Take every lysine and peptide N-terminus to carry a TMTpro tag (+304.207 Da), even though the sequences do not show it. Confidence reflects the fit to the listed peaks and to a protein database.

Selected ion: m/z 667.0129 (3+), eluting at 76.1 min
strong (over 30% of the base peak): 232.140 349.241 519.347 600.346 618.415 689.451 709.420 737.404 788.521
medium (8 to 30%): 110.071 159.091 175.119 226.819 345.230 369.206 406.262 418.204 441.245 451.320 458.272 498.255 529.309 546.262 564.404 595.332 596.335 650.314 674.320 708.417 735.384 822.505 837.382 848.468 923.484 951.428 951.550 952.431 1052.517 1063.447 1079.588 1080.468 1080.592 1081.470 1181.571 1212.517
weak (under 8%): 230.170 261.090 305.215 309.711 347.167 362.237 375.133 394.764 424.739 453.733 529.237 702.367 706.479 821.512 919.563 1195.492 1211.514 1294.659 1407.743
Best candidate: TLVAVMENYQQADGR (confident, 99%)
Modifications: only the fixed ones
Elemental formula: C79[13C]7H140N22[15N]2O28S
Calculated monoisotopic mass: 1998.0165 Da
Mass error: +0.2 ppm
Intensity explained: 40%
Bonds covered: 14 of 14
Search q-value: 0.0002
Precursor neutral mass: 1998.017 Da
Residues the ladder does not order: none
What each peak is: 175.119 = y1; 232.140 = y2; 305.215 = cleaved tag; 347.167 = y3; 375.133 = internal MEN; 406.262 = b1; 418.204 = y4; 519.347 = b2; 529.237 = y5-NH3; 546.262 = y5; 618.415 = b3; 674.320 = y6; 689.451 = b4; 788.521 = b5; 837.382 = y7; 919.563 = b6; 951.428 = y8; 1063.447 = y9-NH3; 1080.468 = y9; 1211.514 = y10

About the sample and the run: Digestion was done with trypsin. The instrument in this experiment was Orbitrap Fusion Lumos.